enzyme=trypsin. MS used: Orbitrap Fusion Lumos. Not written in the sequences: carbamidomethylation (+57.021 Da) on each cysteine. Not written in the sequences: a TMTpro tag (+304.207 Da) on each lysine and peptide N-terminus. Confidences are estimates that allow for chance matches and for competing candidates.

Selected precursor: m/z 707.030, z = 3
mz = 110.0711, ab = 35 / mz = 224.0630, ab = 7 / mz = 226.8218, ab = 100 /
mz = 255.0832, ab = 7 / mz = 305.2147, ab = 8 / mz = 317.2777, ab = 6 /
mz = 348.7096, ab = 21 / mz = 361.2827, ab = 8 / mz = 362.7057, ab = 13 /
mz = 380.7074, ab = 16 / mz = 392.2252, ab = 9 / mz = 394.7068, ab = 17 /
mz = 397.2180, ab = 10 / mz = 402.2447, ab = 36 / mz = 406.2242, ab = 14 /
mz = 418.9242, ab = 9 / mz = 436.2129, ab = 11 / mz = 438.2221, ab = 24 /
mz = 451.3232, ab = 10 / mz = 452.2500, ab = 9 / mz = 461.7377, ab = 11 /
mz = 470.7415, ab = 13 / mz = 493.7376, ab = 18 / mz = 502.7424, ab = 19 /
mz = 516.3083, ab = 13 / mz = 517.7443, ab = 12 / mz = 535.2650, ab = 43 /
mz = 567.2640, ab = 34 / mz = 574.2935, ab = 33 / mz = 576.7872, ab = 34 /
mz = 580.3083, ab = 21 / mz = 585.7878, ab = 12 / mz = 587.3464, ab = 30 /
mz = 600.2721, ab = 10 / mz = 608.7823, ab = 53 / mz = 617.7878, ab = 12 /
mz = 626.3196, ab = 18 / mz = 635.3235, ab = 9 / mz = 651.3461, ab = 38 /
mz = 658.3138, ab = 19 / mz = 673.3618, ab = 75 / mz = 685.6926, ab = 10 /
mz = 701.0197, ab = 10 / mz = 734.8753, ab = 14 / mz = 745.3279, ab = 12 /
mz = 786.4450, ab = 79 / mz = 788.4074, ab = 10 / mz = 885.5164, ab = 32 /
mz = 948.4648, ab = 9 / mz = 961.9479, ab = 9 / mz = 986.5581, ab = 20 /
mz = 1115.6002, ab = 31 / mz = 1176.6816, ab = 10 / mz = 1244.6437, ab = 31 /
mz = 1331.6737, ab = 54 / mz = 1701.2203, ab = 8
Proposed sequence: M[+15.9949]QAHSEETVIVGDNLR [99%]
Formula: C82[13C]7H148N24[15N]2O31S
Calculated monoisotopic mass: 2118.0700 Da
Intensity explained: 63%
Bonds covered: 12 of 15
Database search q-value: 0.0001
Observed mass: 2118.068 Da
Matched peaks: 110.0711 -> immonium H; 305.2147 -> whole tag; 394.7068 -> b4++; 402.2447 -> y3; 438.2221 -> b5++; 452.2500 -> b1; 493.7376 -> b6-H2O++; 502.7424 -> b6++; 516.3083 -> b2-CH4SO; 567.2640 -> b7++; 574.2935 -> y5; 580.3083 -> b2; 587.3464 -> b3-CH4SO; 608.7823 -> b8-H2O++; 617.7878 -> b8++; 651.3461 -> b3; 658.3138 -> b9-H2O++; 673.3618 -> y6; 685.6926 -> precursor-CH4SO+++; 701.0197 -> precursor-H2O+++; 734.8753 -> y13++; 786.4450 -> y7; 788.4074 -> b4; 885.5164 -> y8; 986.5581 -> y9; 1115.6002 -> y10; 1244.6437 -> y11; 1331.6737 -> y12